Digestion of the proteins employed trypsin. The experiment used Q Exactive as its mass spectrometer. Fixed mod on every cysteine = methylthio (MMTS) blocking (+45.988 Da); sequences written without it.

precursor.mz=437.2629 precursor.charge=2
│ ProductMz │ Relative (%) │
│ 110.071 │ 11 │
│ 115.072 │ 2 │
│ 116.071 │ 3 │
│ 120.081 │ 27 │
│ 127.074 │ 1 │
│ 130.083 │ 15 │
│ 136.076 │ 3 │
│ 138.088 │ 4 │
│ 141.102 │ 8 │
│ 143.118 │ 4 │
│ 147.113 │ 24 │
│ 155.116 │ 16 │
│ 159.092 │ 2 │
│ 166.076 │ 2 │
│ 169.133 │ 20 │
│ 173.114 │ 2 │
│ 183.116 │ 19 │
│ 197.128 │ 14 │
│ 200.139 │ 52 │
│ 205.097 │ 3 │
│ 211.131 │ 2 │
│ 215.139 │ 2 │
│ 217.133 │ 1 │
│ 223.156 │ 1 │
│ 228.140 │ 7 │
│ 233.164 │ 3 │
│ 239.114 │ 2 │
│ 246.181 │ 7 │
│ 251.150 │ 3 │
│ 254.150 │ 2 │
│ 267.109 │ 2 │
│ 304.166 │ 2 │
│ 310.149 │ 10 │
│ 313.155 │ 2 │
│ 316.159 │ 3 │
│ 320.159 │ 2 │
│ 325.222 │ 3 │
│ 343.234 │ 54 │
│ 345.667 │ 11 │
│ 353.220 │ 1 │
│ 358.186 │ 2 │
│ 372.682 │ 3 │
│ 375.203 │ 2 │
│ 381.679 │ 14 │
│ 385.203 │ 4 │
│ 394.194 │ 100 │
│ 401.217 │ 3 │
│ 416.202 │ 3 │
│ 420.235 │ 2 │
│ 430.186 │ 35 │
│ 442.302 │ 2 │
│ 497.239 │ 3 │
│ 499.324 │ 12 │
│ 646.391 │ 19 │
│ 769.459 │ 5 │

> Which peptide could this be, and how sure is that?
  NLFGVPVK | 0.99

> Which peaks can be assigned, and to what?
147.113 y1; 246.181 y2; 343.234 y3; 442.302 y4; 499.324 y5; 646.391 y6; 375.203 b3; 325.222 y3-18; 200.139 a2; 254.150 int GVP; 304.166 int FGV; 353.220 int GVPV; 401.217 int FGVP; 120.081 immonium F

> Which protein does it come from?
Pyruvate:ferredoxin (Flavodoxin) oxidoreductase (GFG18_03360, A0A6C7WNV7), residues 50 to 57 (shared; other genes: 4).

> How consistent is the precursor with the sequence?
The calculated value is m/z 437.2633, and the resulting error is -0.8 ppm.